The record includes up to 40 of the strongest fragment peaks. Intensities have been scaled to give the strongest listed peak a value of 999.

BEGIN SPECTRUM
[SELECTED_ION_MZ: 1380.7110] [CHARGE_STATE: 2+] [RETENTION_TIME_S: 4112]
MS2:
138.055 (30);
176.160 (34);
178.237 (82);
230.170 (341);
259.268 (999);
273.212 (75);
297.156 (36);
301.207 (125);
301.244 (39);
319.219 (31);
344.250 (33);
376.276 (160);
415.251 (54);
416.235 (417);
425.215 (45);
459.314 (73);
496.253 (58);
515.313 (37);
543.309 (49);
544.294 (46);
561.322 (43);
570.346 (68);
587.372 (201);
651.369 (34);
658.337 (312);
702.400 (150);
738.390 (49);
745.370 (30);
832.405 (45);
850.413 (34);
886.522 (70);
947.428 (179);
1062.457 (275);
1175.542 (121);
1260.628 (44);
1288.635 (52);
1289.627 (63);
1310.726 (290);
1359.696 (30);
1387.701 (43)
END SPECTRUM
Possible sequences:
1) (+229.16)-ANQN(+0.98)SSNDLLVPGAAQAIDQM(+15.99)K(+229.16): 45%
2) (+229.16)-AN(+0.98)QNSSNDLLVPGAAQAIDQM(+15.99)K(+229.16): 20%
3) (+229.16)-ANQ(+0.98)NSSNDLLVPGAAQAIDQM(+15.99)K(+229.16): 5%
Annotation (best match):
y1: 376.28
y3: 651.37
b1: 301.21
b2: 415.25
b3: 543.31
b4: 658.34
b5: 745.37
b6: 832.41
y2-CH4SO: 459.31
y3-CH4SO: 587.37
y4-CH4SO: 702.40
y6-CH4SO: 886.52
y11-CH4SO: 1310.73
a1: 273.21
a3: 515.31
intact tag: 230.17

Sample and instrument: Taxon: Bacillus subtilis PY79. The peptides result from digestion with trypsin. Note that the instrument was Orbitrap Fusion.